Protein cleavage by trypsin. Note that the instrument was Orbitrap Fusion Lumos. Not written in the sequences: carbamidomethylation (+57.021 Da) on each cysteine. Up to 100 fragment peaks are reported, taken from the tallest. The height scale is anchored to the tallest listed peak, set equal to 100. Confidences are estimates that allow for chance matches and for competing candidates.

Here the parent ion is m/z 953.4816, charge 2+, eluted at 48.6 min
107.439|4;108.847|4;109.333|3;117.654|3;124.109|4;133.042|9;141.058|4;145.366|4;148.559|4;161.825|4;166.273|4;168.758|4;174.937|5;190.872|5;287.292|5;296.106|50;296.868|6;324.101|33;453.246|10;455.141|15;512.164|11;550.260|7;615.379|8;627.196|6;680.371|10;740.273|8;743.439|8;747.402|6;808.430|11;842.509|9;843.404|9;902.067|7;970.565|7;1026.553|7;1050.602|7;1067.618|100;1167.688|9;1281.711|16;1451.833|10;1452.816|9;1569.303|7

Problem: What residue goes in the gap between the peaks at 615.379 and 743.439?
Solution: With a residue mass of 128.059, glutamine (Q) matches the gap of 128.060.

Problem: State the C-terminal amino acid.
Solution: K, lysine.

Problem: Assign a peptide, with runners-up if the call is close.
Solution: CYMGIDVPGAVQNIQLK (prob. 0.99)

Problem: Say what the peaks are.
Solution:
133.042 → a1+
296.106 → a2+
324.101 → b2+
453.246 → internal PGAVQ
455.141 → b3+
512.164 → b4+
615.379 → y5+
740.273 → b6+
743.439 → y6+
842.509 → y7+
970.565 → y9+
1050.602 → y10-NH3+
1067.618 → y10+
1281.711 → y12+

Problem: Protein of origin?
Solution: Uncharacterized protein (CTM46_00600, A0A2D3LHS1), residues 454 to 470 (other genes whose proteins hold it: 13).

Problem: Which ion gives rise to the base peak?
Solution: The peak at m/z 1067.618 is y10+: the last 10 residues (PGAVQNIQLK), charge 1+.

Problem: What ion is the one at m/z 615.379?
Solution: For m/z 615.379, the assignment is y5+: the last 5 residues (NIQLK), charge 1+.

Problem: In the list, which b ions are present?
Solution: b2, b3, b4 and b6.